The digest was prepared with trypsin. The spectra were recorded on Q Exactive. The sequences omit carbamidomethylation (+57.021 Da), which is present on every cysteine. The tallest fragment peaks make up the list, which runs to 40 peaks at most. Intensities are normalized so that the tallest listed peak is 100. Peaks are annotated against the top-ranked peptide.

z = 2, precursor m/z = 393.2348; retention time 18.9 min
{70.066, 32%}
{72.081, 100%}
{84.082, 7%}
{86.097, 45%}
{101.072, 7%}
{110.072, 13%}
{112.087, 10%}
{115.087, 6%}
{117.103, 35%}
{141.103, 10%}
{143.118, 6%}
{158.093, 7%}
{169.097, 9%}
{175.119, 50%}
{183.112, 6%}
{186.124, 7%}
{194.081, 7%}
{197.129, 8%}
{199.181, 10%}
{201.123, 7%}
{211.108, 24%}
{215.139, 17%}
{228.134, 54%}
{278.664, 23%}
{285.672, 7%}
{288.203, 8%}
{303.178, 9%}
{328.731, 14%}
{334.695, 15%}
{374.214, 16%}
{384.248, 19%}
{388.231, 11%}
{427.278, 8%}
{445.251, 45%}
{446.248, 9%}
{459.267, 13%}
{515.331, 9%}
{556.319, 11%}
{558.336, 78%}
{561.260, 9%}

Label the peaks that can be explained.
y1 = 175.119, y3 = 303.178, y4 = 374.214, y5 = 445.251, y6 = 558.336, b2 = 228.134, y1-NH3 = 158.093, b2-NH3 = 211.108, immonium V = 72.081, immonium L/I = 86.097, immonium Q = 101.072, immonium R-NH3 = 112.087

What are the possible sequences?
VQLAAAGR (0.99)

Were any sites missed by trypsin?
No missed cleavages.

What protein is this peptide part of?
Bifunctional protein GlmU (glmU, Q0RCC2), residues 213 to 220.

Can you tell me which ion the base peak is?
m/z 72.081 is immonium V: the immonium ion of valine.

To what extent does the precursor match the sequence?
The expected m/z is 393.2350, making the error -0.6 ppm.